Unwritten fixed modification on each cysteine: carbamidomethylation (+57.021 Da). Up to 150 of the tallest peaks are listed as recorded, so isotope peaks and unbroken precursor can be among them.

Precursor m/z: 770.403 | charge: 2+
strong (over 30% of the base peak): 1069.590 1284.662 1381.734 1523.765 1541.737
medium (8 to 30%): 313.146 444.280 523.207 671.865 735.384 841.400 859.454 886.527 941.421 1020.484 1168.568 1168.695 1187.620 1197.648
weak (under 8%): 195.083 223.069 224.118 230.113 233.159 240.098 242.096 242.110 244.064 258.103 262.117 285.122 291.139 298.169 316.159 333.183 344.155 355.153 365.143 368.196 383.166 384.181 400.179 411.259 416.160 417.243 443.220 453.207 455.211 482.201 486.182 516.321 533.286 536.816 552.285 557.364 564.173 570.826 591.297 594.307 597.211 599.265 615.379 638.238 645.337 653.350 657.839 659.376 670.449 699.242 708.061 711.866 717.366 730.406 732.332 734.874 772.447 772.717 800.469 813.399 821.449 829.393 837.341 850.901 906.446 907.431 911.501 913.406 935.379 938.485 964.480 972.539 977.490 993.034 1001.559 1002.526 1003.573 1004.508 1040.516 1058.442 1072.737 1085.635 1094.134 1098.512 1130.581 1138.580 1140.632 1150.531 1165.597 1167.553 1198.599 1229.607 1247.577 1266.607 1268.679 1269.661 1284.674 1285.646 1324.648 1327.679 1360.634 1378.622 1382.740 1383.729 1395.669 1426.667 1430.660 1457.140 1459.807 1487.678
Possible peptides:
* ASP(ox)AGAPLEDVVIER [leaning]
Observed mass: 1538.791 Da
Assigned peaks: [(1069.590, "y9"), (1381.734, "y13"), (859.454, "y7"), (1197.648, "y11"), (972.539, "y8"), (730.406, "y6"), (615.379, "y5"), (653.350, "int PLEDVV"), (400.179, "b5"), (417.243, "y3"), (516.321, "y4"), (907.431, "b10-H2O"), (1268.679, "y12"), (570.826, "y10^2"), (455.211, "int PLED"), (453.207, "b6-H2O"), (1140.632, "y10"), (734.874, "y14^2"), (1382.740, "y13 M+1")]

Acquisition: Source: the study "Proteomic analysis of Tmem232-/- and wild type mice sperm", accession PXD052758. Material from Mus musculus was analysed. The sample: material: sperm from caudal epididymis; time: 8 weeks old; multiplexed genotypes: Tmem232 knockout and wild type. Proteins were cut into peptides with trypsin. What were the spectra measured on? timsTOF Pro. The software merged each recognised isotope cluster into one peak at charge 1.